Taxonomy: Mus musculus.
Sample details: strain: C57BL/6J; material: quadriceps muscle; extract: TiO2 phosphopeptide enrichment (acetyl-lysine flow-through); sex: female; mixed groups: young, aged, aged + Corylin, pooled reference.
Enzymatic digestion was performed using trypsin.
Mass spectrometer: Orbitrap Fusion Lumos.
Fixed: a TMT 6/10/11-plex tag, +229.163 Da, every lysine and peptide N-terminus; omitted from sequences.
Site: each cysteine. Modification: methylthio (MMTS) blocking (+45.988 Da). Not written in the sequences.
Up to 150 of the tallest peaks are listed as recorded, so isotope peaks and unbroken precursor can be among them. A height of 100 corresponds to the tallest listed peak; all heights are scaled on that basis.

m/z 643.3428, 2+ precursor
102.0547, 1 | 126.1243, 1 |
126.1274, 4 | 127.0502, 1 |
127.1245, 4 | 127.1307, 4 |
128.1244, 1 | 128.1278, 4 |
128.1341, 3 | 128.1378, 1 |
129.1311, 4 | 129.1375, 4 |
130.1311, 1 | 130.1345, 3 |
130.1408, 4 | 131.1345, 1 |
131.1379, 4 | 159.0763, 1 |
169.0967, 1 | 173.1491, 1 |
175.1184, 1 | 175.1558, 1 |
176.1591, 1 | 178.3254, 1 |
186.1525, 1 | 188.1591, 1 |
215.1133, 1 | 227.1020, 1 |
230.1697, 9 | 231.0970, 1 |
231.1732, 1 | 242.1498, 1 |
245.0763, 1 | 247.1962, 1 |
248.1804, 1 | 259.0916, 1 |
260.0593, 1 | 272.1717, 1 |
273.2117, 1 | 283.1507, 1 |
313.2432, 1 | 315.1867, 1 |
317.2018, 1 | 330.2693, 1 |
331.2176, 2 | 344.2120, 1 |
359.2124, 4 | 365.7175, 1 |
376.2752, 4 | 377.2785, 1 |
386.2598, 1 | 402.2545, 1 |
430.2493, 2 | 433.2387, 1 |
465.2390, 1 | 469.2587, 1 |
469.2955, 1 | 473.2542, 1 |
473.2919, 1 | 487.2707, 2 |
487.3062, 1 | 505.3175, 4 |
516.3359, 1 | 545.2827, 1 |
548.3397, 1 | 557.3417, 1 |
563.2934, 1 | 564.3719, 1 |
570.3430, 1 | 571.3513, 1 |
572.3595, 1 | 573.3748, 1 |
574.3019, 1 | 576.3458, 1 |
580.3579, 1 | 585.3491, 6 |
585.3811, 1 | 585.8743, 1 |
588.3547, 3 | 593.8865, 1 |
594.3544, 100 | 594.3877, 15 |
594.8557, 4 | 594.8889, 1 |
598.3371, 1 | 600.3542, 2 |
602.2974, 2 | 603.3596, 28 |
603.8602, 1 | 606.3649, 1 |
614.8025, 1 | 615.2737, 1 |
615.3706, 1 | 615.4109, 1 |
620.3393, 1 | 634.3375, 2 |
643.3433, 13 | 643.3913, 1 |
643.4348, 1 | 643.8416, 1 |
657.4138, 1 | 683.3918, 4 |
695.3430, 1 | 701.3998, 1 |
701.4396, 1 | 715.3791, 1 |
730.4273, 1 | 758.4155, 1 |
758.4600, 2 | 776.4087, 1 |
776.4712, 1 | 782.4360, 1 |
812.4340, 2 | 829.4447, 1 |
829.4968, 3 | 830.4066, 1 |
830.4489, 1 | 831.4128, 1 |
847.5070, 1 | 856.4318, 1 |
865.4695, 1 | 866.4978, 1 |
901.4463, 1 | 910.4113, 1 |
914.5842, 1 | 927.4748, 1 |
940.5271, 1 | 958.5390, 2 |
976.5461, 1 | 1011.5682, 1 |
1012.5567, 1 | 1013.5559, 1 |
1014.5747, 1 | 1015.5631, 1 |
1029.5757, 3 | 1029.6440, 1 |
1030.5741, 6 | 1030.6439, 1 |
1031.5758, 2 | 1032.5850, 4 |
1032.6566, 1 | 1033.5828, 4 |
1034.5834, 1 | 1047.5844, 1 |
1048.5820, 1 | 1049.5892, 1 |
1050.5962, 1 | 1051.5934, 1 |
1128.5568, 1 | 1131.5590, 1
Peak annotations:
376.2752 y1 +K
505.3175 y2 +E
856.4318 y5 +GIT(ph)
927.4748 y6 +A
359.2124 b1 +E
430.2493 b2 +A
487.2707 b3 +G
600.3542 b4 +I
910.4113 b6 +T(ph)E
487.3062 y2-H2O
588.3547 y3-H3PO4
701.4396 y4-H3PO4
758.4600 y5-H3PO4
829.4968 y6-H3PO4
469.2587 b3-H2O
683.3918 b5-H3PO4
812.4340 b6-H3PO4
331.2176 a1
402.2545 a2
572.3595 a4
594.3544 precursor-H3PO4^2
634.3375 precursor-H2O^2
643.3433 precursor^2
242.1498 internal AGI
102.0547 Imm-E
230.1697 cleaved tag
126.1243 reporter ion
126.1274 reporter ion
127.1245 reporter ion
127.1307 reporter ion
128.1244 reporter ion
128.1278 reporter ion
128.1341 reporter ion
128.1378 reporter ion
129.1311 reporter ion
129.1375 reporter ion
130.1311 reporter ion
130.1345 reporter ion
130.1408 reporter ion
131.1345 reporter ion
131.1379 reporter ion
231.1732 cleaved tag isotope
377.2785 y1 isotope
594.8557 precursor-H3PO4^2 isotope
643.8416 precursor^2 isotope
Proposed peptide: EAGIT(ph)EK
Posterior probability: 99%
Modified residues: phosphorylation on T5
Theoretical neutral mass: 1284.6732 Da
Share of listed intensity explained: 65%
Bonds covered: 6 of 6
Precursor neutral mass: 1284.671 Da
Stretches of unproven order: none